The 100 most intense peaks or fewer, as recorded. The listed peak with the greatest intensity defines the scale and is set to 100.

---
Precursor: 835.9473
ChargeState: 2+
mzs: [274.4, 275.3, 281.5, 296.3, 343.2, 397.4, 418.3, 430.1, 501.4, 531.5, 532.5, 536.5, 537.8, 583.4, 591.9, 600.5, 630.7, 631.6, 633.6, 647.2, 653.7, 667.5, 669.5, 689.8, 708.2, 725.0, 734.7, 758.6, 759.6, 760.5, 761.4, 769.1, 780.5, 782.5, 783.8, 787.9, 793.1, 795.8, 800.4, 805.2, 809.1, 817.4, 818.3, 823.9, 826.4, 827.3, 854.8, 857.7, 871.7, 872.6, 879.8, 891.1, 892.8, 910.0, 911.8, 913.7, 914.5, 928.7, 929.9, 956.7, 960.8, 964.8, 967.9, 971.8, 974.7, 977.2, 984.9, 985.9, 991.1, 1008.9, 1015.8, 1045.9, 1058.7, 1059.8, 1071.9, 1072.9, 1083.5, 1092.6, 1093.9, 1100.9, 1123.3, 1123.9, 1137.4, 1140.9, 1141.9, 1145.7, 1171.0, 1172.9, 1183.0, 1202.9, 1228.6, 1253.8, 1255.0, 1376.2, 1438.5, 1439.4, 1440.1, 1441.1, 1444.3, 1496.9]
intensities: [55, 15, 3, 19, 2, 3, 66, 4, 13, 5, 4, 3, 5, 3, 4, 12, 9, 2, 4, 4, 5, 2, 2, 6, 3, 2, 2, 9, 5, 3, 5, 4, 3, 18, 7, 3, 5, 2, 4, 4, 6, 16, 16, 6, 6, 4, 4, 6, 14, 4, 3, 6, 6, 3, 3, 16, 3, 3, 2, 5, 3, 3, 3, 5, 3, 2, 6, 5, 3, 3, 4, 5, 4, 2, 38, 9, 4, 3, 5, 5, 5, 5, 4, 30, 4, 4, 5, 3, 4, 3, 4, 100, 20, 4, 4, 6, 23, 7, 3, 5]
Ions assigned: 418.3 = y3+, 501.4 = b5+, 531.5 = y4+, 583.4 = b6-NH3+, 600.5 = b6+, 630.7 = y5+, 631.6 = y5+ 13C, 669.5 = b7-H2O+, 758.6 = y6+, 759.6 = y6+ 13C, 782.5 = b8-H2O+, 800.4 = b8+, 871.7 = y7+, 872.6 = y7+ 13C, 913.7 = b9+, 914.5 = b9+ 13C, 967.9 = y8-NH3+, 984.9 = y8+, 985.9 = y8+ 13C, 1071.9 = y9+, 1072.9 = y9+ 13C, 1140.9 = b11+, 1141.9 = b11+ 13C, 1171.0 = y10+, 1253.8 = b12+, 1440.1 = b13+, 1441.1 = b13+ 13C, 1496.9 = b14+
Putative IDs:
  (ac)-ADSNAVSLLQVLWGR [99%]
Modified residues: acetylation on the N-terminus; Chemical formula: C74H119N21O23; Theoretical neutral mass: 1669.8788 Da; Matched intensity: 51%; Observed mass: 1669.880 Da; Order taken from the database: A1-A5

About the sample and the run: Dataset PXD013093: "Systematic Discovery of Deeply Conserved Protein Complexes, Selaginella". Species of origin: Selaginella moellendorffii. Proteolysis was carried out with trypsin. Instrument = Orbitrap Fusion Lumos. Fragment tolerance: 0.5 m/z.